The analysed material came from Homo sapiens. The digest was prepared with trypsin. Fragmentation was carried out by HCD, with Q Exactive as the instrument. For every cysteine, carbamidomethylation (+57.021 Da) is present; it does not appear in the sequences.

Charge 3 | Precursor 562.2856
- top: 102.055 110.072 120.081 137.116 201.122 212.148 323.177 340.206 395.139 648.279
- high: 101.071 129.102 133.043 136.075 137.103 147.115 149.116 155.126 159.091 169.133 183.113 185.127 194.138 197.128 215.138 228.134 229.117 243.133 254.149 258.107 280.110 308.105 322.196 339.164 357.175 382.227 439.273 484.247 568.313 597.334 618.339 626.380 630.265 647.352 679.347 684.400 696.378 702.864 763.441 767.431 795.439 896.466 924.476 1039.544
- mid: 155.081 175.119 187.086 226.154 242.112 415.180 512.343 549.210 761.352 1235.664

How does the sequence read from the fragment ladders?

Precursor record: m/z 562.2856 | charge 3+ | neutral mass 1683.835 Da.

y series from the C-terminal end, starting value H2O + H+ (19.018):
y1 155.126: +136.108 = K(+8.01)
y2 212.148: +57.022 = G
y3 340.206: +128.058 = Q
y4 439.273: +99.067 = V
y5 568.313: +129.040 = E
y6 696.378: +128.065 = Q
y7 795.439: +99.061 = V
y8 924.476: +129.037 = E
How far from the last y ion to MH+? 760.37 = a gap, left open

b series read N-terminus first; origin at a proton (1.007):
b2 308.105: +307.098 = possibly C(+57.02) + F (order not shown)
b3 395.139: +87.034 = S
b5 549.210: +154.071 = possibly G + P (order not shown)
b6 648.279: +99.069 = V
b7 761.352: +113.073 = L/I

Combined: (307.098 Da)S(154.071 Da)VLEVQEVQGK[+8.0142]. These steps give only the mass of each gap. I and L are not distinguished.

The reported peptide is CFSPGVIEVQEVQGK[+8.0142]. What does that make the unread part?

C[+57.0215]F weighs 307.099, for the gap of 307.098.
PG weighs 154.074, for the gap of 154.071.
The peptide's calculated mass is 1683.838 Da.

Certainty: secure
Peak labels: Imm-Q 101.071 | Imm-E 102.055 | Imm-F 120.081 | a1+ 133.043 | y1-H2O+ 137.116 | y1+ 155.126 | y2-H2O+ 194.138 | y2+ 212.148 | int(SPG) 242.112 | int(PGV) 254.149 | a2+ 280.110 | b2+ 308.105 | y3-H2O+ 322.196 | y3-NH3+ 323.177 | int(EVQ-H2O) 339.164 | y3+ 340.206 | int(EVQ) 357.175 | b3+ 395.139 | y4+ 439.273 | b5+ 549.210 | y5+ 568.313 | y11++ 597.334 | b6-H2O+ 630.265 | b6+ 648.279 | y6-NH3+ 679.347 | y6+ 696.378 | b7+ 761.352 | y7+ 795.439 | y8+ 924.476